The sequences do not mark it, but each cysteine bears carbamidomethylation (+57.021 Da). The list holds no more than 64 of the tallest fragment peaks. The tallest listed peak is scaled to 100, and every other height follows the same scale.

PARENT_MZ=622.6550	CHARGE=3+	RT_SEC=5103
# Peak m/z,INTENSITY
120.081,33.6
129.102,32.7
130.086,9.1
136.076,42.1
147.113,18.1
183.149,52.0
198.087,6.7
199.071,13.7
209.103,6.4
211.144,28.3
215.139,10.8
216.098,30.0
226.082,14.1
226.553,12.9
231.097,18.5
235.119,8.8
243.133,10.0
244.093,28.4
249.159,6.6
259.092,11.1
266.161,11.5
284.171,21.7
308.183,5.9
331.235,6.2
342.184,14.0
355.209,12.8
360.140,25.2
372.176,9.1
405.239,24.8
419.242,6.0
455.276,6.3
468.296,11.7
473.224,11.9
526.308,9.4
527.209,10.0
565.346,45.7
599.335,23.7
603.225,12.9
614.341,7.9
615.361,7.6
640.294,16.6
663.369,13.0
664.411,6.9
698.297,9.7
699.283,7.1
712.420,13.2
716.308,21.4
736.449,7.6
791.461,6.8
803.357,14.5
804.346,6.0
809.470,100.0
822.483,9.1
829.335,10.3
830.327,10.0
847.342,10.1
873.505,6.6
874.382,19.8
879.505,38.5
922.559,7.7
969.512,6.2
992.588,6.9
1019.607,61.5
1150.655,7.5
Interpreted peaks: y1 147.11, y2 284.17, y3 355.21, y4 468.30, y5 599.34, y6 712.42, y7 809.47, y7++ 405.24, y8 922.56, y9 1019.61, y10 1150.66, b2 244.09, b5 603.23, b6 716.31, b7 847.34, y1-H2O 129.10, y1-NH3 130.09, y2-H2O 266.16, b2-H2O 226.08, b6-H2O 698.30, b6-NH3 699.28, b7-H2O 829.34, b7-NH3 830.33, a2 216.10, int PL-CO 183.15, int AH 209.10, int PL 211.14, int EL-CO 215.14, int ET 231.10, int EL 243.13, int EE 259.09, int LMP 342.18, int ETE 360.14, int EEL 372.18, int TEEL 473.22, int PIMLA 526.31, int PIMLAH 663.37
Plausible peptides: {"NETEELMPLPIMLAHK": "99%"}
Elemental formula: C82H136N20O25S2 | Calculated monoisotopic mass: 1864.9427 Da | Bonds covered: 12 of 15 | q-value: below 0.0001 | Neutral mass: 1864.943 Da | Termini: one end was not made by the enzyme

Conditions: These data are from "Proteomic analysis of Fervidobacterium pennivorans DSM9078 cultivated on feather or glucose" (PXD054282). Species sampled: Fervidobacterium pennivorans DSM 9078. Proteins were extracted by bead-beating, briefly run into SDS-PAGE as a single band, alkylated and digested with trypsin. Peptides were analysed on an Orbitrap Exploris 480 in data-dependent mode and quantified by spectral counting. Recorded for this sample: strain: DSM 9078; genome: CP003260. Cleaved with trypsin. The spectra were recorded on Orbitrap Exploris 480.